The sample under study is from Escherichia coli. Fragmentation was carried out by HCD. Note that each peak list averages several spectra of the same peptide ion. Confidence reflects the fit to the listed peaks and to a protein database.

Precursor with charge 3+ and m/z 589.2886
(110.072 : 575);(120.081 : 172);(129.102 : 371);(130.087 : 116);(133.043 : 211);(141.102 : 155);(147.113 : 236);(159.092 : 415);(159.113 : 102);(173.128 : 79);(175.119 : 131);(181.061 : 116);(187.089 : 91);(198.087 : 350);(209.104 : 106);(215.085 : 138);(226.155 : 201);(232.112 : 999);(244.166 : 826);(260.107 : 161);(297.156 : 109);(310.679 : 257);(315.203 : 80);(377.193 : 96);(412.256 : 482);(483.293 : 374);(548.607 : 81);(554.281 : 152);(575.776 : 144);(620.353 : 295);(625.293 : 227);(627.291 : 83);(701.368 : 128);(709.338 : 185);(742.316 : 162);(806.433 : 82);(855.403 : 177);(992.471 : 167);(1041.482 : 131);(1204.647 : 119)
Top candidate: C[+57.0215]VNM[+57.0215]VADLWHAPAPK
Chance of being right: 0.90
Alternative assignments: [+57.0215]-C[+57.0215]VNMVADLWHAPAPK - 0.05
The doubt is over which residue is modified.
Theoretical neutral mass: 1764.8440 Da
Share of listed intensity explained: 66%
Bonds covered: 9 of 14
Order not shown by the fragments: C1-V2, N3-M4, V5-L8
Ions assigned for the first candidate:
(110.072 : 575) (imm(H));(120.081 : 172) (?);(129.102 : 371) (y1-H2O);(130.087 : 116) (y1-NH3);(133.043 : 211) (a1);(141.102 : 155) (?);(147.113 : 236) (y1);(159.092 : 415) (imm(W));(159.113 : 102) (?);(173.128 : 79) (?);(175.119 : 131) (?);(181.061 : 116) (?);(187.089 : 91) (?);(198.087 : 350) (?);(209.104 : 106) (int. HA);(215.085 : 138) (?);(226.155 : 201) (y2-H2O);(232.112 : 999) (a2);(244.166 : 826) (y2);(260.107 : 161) (b2);(297.156 : 109) (?);(310.679 : 257) (y6 2+);(315.203 : 80) (y3);(377.193 : 96) (int. HAPA);(412.256 : 482) (y4);(483.293 : 374) (y5);(548.607 : 81) (?);(554.281 : 152) (?);(575.776 : 144) (?);(620.353 : 295) (y6);(625.293 : 227) (?);(627.291 : 83) (?);(701.368 : 128) (?);(709.338 : 185) (?);(742.316 : 162) (?);(806.433 : 82) (y7);(855.403 : 177) (?);(992.471 : 167) (?);(1041.482 : 131) (?);(1204.647 : 119) (y11)